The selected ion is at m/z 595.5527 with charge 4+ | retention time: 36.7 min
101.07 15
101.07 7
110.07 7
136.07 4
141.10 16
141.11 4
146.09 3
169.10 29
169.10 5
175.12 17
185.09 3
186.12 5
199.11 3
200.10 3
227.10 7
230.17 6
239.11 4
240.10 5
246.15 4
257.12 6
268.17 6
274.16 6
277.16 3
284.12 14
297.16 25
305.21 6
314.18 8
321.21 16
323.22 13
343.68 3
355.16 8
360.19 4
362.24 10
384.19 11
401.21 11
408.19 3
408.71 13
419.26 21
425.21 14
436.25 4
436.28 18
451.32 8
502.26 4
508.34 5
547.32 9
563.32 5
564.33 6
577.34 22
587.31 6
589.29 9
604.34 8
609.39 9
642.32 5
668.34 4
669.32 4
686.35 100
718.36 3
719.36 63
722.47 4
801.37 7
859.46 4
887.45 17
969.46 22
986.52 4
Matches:
- [TMTpro]-GGQGDPAVPAQQPADPSTPER, 99%
PTMs: a TMTpro tag on the N-terminus; Formula: C94[13C]7H160N28[15N]2O36; Calculated monoisotopic mass: 2378.1787 Da; Error: +1.3 ppm; Explained intensity: 69%; Backbone bonds with an ion: 14 of 20; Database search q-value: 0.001; Protein: Zinc finger protein 185 (ZNF185, O15231); Protein positions: 430-450; Species: Homo sapiens
Annotated peaks: 101.07 = immonium Q; 141.10 = internal PA-28; 169.10 = internal PA; 175.12 = y1; 185.09 = internal PS; 200.10 = internal AQ; 227.10 = internal PE; 257.12 = internal QQ; 268.17 = internal PAV; 284.12 = internal DPA; 297.16 = internal PAQ; 305.21 = whole tag; 343.68 = y6^2; 362.24 = b1; 384.19 = y3-17; 401.21 = y3; 419.26 = b2; 425.21 = internal PAQQ; 436.25 = internal PAVPA; 502.26 = y4; 547.32 = b3; 587.31 = b4-17; 589.29 = y5; 604.34 = b4; 668.34 = y6-18; 669.32 = y6-17; 686.35 = y6; 719.36 = b5; 801.37 = y7; 859.46 = a7; 887.45 = b7; 969.46 = y9; 986.52 = b8

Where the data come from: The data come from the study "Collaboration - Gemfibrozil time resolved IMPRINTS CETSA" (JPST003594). Organism of origin: Homo sapiens. Experimental condition: strain: PC3; fraction: 17. The sample was digested using trypsin. The mass spectrometer used was Q Exactive, with HCD as the fragmentation method.